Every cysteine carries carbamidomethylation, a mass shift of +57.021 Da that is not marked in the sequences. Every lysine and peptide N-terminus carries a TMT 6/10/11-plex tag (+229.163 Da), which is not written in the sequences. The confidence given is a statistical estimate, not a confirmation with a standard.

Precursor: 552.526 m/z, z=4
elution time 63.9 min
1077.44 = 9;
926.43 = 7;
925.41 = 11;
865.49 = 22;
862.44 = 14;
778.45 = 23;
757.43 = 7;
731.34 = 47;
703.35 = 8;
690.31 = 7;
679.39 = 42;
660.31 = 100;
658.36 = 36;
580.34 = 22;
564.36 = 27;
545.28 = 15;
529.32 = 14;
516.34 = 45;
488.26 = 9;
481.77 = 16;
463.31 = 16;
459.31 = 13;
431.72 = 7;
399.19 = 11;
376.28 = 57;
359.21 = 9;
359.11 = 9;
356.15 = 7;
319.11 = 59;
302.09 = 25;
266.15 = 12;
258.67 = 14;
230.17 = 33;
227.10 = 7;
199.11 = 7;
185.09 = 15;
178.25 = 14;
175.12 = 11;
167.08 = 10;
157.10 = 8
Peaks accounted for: [(175.12, "y1 +R"), (925.41, "y7"), (690.31, "y11^2+"), (529.32, "b3 +GLE"), (658.36, "b4 +E"), (757.43, "b5 +V"), (230.17, "whole tag")]
Shortlist:
1. GLEEVAPEEVTSHQHCR	highly likely
Calculated mass: 2206.0640 Da
Bonds covered: 6 of 16
Source protein: Methyl-accepting chemotaxis sensory transducer (Dhaf_4430, B8FVN3)
Neutral mass: 2206.075 Da
Order not fixed by the main ion series: G1-E3, P7-V10, T11-C16

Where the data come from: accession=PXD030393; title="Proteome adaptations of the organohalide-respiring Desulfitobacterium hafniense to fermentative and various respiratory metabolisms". Sample from Desulfitobacterium hafniense DCB-2. Conditions of this sample: strain: DCB-2; material: cells; extract: OFF-Gel peptide fraction; fraction: 02. Digest: trypsin. MS/MS on Orbitrap Fusion Lumos, fragmentation by HCD.